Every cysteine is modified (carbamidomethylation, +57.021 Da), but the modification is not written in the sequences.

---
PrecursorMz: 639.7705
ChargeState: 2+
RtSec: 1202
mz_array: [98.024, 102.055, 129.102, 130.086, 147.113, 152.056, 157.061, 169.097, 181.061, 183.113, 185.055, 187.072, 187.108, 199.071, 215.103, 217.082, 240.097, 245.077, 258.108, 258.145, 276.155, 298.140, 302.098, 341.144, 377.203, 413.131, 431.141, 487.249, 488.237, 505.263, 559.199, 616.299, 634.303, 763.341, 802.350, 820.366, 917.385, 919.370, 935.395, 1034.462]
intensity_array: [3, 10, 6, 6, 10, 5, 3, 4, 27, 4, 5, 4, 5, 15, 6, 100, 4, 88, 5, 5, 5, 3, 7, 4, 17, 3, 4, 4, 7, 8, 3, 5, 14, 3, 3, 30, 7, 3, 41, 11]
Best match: DEVDGEEQTQ[Deamidated]K
Match probability: 99%
Theoretical neutral mass: 1277.5259 Da | Precursor error: +0.4 ppm | Backbone bonds with an ion: 9 of 10 | Protein's organism: Homo sapiens | Precursor neutral mass: 1277.526 Da | Stretches of unproven order: D1-E2
Assigned peaks:
102.055  Imm-E
129.102  y1-18
130.086  y1-17
147.113  y1
187.072  int GE
187.108  int VD-28
215.103  int VD
217.082  a2
240.097  int EQ-18
245.077  b2
258.108  int EQ
258.145  y2-18
276.155  y2
302.098  int DGE
377.203  y3
431.141  int DGEE
487.249  y4-18
488.237  y4-17
505.263  y4
616.299  y5-18
634.303  y5
763.341  y6
802.350  y7-18
820.366  y7
917.385  y8-18
935.395  y8
1034.462  y9

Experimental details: The sample is from Homo sapiens. Bcnt protein (in vitro CBP-acetylated or purified from cells) digested with trypsin or Asp-N; LC-MS/MS on Q Exactive for phosphorylation and acetylation site mapping. Sample conditions: method: trypsin digestion; ptm analysed: acetylation. Fragmentation: HCD.